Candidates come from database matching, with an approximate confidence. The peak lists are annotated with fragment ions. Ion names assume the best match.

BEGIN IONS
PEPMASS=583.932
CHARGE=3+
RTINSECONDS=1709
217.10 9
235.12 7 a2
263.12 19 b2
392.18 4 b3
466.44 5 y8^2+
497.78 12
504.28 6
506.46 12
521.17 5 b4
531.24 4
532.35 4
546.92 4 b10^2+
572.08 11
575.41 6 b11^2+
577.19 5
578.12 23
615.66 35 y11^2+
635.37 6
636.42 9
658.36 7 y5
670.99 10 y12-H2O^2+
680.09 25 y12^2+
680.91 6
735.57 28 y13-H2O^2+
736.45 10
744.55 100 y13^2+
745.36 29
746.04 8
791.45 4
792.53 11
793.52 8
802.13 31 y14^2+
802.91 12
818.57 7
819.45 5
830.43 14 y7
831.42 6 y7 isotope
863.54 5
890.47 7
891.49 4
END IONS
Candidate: FDEEGKLTGDGC[Carbamidomethyl]FFK
Match confidence: 0.99
PTMs: carbamidomethylation on C12
Share of listed intensity explained: 58%
Bond coverage: 8 of 14
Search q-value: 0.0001
Order taken from the database: G5-L7, G9-D10, C12-K15

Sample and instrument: organism=Eubacterium limosum. Recorded for this sample: strain: ATCC 8486; genome: CP019962.1; material: cells; treatment: gamma-butyrobetaine as growth substrate; dose: 50 mM; medium: defined anaerobic low salt medium. Protein cleavage by trypsin. Analysis was carried out on Orbitrap Fusion. Fragment tolerance: 0.5 m/z.